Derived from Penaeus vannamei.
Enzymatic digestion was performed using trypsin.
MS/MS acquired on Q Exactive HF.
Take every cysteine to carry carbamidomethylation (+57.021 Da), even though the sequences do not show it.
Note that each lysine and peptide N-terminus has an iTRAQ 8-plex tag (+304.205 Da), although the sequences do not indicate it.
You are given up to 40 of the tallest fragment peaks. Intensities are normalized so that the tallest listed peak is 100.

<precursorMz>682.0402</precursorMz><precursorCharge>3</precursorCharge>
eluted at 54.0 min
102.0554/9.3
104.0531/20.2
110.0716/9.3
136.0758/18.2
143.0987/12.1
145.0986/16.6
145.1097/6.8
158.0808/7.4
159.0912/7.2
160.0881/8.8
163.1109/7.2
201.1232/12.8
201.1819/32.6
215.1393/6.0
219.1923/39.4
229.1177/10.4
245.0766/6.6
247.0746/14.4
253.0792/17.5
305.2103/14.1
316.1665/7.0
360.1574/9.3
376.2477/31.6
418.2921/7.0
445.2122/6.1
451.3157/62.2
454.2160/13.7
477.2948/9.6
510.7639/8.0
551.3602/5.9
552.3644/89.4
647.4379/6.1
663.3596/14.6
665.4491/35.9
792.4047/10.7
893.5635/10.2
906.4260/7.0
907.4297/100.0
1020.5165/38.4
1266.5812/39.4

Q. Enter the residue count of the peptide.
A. It has 13 residues.

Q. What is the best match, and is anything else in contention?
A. ATGEEDIMDLLTK
Probability: 0.99
Competing matches: nothing close

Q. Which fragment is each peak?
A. {"immonium E": 102.0554, "immonium M": 104.0531, "DI-CO internal": 201.1232, "LT internal": 215.1393, "DI internal": 229.1177, "ED internal": 245.0766, "MD internal": 247.0746, "tag ion": 305.2103, "DIM internal": 360.1574, "b1": 376.2477, "y1": 451.3157, "b2": 477.2948, "y2": 552.3644, "y3-H2O": 647.4379, "b4": 663.3596, "y3": 665.4491, "b5": 792.4047, "y5": 893.5635, "b6": 907.4297, "b7": 1020.5165, "b9": 1266.5812}

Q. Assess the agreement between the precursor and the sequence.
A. With a calculated m/z of 682.0413, the error comes to -1.5 ppm.

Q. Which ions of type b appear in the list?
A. b1, b2, b4, b5, b6, b7 and b9.

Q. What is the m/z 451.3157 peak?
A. It is y1 at m/z 451.3157: the last residue (K), charge 1+.